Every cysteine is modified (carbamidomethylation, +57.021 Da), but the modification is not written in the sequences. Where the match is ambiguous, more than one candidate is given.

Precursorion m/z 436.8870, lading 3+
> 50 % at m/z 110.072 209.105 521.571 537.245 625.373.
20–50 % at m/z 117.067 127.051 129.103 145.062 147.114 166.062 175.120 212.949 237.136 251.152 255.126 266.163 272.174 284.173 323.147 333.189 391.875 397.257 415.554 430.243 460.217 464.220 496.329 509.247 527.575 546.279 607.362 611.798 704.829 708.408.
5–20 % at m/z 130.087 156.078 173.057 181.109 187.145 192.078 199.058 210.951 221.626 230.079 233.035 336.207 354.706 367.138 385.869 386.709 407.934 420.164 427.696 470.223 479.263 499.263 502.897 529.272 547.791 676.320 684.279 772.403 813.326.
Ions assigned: 147.114 -> y1 +K, 284.173 -> y2 +H, 397.257 -> y3 +L, 496.329 -> y4 +V, 625.373 -> y5 +E, 772.403 -> y6 +M(+15.99), 386.709 -> y6²⁺, 209.105 -> b2 +AH, 323.147 -> b3 +N, 537.245 -> b5 +DV, 684.279 -> b6 +M(+15.99), 813.326 -> b7 +E, 129.103 -> y1-H2O, 130.087 -> y1-NH3, 266.163 -> y2-H2O, 607.362 -> y5-H2O, 708.408 -> y6-CH4SO, 354.706 -> y6-CH4SO²⁺, 420.164 -> b4-H2O, 181.109 -> a2, 509.247 -> a5, 415.554 -> precursor-CH4SO³⁺, 367.138 -> internal HND, 479.263 -> internal EVLH, 110.072 -> immonium H
Candidates, best first:
- AHNDVM(+15.99)EVLHK	very high
Mods: oxidation on M6 | Chemical formula: C55H89N17O18S | Theoretical neutral mass: 1307.6292 Da | Explained intensity: 46% | Bonds covered: 8 of 10 | Protein: Poly [ADP-ribose] polymerase tankyrase-1 (TNKS, O95271) | Organism: Homo sapiens | Order not fixed by the main ion series: A1-H2, D4-V5

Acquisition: Organism(s): Homo sapiens. Proteins were cut into peptides with trypsin. Peptide fragmentation: HCD.